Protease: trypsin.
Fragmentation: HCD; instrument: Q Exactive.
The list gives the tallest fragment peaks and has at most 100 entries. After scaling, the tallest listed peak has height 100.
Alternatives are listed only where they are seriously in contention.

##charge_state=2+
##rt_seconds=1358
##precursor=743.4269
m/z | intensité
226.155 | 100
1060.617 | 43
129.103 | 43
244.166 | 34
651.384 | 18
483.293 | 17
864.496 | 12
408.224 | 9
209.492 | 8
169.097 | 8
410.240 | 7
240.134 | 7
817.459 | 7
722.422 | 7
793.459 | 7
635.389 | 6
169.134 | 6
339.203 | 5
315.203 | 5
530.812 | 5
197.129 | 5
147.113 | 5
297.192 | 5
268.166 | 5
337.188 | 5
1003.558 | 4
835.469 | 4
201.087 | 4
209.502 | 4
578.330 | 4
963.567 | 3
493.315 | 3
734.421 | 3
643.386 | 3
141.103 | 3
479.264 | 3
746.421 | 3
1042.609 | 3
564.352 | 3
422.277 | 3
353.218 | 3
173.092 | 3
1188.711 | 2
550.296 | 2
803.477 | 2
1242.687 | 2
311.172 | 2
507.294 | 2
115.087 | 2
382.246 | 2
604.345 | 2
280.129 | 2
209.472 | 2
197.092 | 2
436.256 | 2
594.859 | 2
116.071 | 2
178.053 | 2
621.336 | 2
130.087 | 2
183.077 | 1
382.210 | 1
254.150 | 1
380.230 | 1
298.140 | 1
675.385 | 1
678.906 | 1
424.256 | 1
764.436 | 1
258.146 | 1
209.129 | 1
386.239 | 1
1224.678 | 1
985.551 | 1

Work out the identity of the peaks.
m/z 147.113: y1 +K
m/z 244.166: y2 +P
m/z 315.203: y3 +A
m/z 386.239: y4 +A
m/z 483.293: y5 +P
m/z 651.384: y7 +PA
m/z 722.422: y8 +A
m/z 793.459: y9 +A
m/z 864.496: y10 +A
m/z 963.567: y11 +V
m/z 1060.617: y12 +P
m/z 530.812: y12++
m/z 1188.711: y13 +K
m/z 594.859: y13++
m/z 643.386: y14++ +P
m/z 678.906: y15++ +A
m/z 201.087: b2 +EA
m/z 298.140: b3 +P
m/z 764.436: b8
m/z 835.469: b9 +A
m/z 1003.558: b11 +PA
m/z 1242.687: b14 +PAA
m/z 129.103: y1-H2O
m/z 130.087: y1-NH3
m/z 226.155: y2-H2O
m/z 297.192: y3-H2O
m/z 183.077: b2-H2O
m/z 280.129: b3-H2O
m/z 408.224: b4-H2O
m/z 604.345: b6-H2O
m/z 675.385: b7-H2O
m/z 746.421: b8-H2O
m/z 817.459: b9-H2O
m/z 985.551: b11-H2O
m/z 1224.678: b14-H2O
m/z 173.092: a2
m/z 734.421: prec-H2O++
m/z 141.103: internal AP-CO
m/z 169.097: internal AP
m/z 169.134: internal PV-CO
m/z 197.129: internal PV
m/z 240.134: internal AAP
m/z 268.166: internal PVA
m/z 311.172: internal AAAP
m/z 337.188: internal APAP
m/z 339.203: internal PVAA
m/z 410.240: internal PVAAA
m/z 422.277: internal PKPV
m/z 493.315: internal PKPVA
m/z 507.294: internal PVAAAP
m/z 564.352: internal PKPVAA

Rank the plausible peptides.
EAPKPVAAAPAPAAPK
Estimated probability: 99%

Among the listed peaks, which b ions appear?
b2, b3, b8, b9, b11 and b14.

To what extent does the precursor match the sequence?
The mass error is +2.8 ppm, as the calculated m/z is 743.4248.